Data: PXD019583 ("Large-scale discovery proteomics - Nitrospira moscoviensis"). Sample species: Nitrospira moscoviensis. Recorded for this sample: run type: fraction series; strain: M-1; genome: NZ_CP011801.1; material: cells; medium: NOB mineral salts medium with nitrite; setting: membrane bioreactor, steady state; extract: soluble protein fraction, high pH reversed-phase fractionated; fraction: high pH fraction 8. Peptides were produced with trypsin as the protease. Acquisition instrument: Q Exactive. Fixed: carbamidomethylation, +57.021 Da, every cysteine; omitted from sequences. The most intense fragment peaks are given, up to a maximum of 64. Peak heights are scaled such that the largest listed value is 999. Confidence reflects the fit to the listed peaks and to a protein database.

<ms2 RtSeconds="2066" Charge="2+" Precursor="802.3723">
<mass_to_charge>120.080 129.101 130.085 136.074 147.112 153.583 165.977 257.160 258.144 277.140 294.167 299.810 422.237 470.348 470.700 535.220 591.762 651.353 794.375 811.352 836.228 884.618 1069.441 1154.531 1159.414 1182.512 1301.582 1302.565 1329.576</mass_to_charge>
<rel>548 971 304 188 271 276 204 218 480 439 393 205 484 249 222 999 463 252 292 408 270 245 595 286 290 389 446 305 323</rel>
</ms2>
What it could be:
1) HRPSMSDEELFQK | 0.90
Chemical formula: C68H106N20O23S
Precursor error: -10.0 ppm
From protein: Putative Deoxyhypusine synthase (NITMOv2_4302, A0A0K2GII3)
Residues: 114-126
Protein's organism: Nitrospira moscoviensis
Observed mass: 1602.730 Da
Fragment assignments: 120.080: immonium F, 129.101: y1-H2O, 130.085: y1-NH3, 147.112: y1, 257.160: y2-H2O, 258.144: y2-NH3, 277.140: b2-NH3, 294.167: b2, 422.237: y3, 470.700: b8 2+, 535.220: b9 2+, 591.762: b10 2+, 811.352: b7, 1069.441: b9, 1182.512: b10, 1301.582: a11, 1329.576: b11